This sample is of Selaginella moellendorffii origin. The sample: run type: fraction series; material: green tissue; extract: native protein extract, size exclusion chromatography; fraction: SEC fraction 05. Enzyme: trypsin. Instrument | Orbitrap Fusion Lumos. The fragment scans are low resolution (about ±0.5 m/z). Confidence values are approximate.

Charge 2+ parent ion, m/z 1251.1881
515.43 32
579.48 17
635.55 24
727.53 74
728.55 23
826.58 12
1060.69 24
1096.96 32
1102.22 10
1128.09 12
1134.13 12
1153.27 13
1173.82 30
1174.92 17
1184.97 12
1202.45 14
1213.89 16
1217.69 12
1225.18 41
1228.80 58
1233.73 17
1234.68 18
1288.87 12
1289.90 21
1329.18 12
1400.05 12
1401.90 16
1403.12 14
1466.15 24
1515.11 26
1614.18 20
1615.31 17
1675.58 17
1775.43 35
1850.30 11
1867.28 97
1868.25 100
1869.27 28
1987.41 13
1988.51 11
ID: VPLPIDPGVVLLDLSFVPDEPNR [confident, 98%]
Formula: C116H185N27O34
Backbone bonds with an ion: 12 of 22
Stretches of unproven order: V1-P2, P4-D6, P7-V9, S15-F16, P18-D19, E20-R23
Marked peaks: 515.43 is y4, 727.53 is y6, 826.58 is y7, 1060.69 is y9, 1173.82 is y10, 1288.87 is y11, 1401.90 is y12, 1515.11 is y13, 1614.18 is y14, 1867.28 is y17, 1096.96 is y20++, 1153.27 is y21++, 635.55 is b6, 1213.89 is b12, 1329.18 is b13, 1775.43 is b17, 1987.41 is b19, 728.55 is y6 13C, 1174.92 is y10 13C, 1615.31 is y14 13C, 1868.25 is y17 13C, 1988.51 is b19 13C